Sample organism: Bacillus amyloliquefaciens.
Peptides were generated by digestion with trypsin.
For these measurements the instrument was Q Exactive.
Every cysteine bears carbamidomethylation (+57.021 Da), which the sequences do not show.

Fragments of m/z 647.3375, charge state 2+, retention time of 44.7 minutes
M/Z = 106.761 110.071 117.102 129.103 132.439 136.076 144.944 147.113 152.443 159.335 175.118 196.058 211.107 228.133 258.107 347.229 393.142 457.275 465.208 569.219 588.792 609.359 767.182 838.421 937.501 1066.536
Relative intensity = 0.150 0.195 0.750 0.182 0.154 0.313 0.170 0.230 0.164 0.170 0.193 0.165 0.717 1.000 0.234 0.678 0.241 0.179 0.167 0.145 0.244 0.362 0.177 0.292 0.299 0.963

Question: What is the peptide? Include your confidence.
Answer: VQEVNDYVSIK (confidence 0.99)

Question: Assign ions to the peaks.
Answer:
147.113	y1
347.229	y3
609.359	y5
838.421	y7
937.501	y8
1066.536	y9
228.133	b2
129.103	y1-H2O
588.792	y10-H2O^2
211.107	b2-NH3
258.107	int QE
393.142	int NDY
136.076	imm(Y)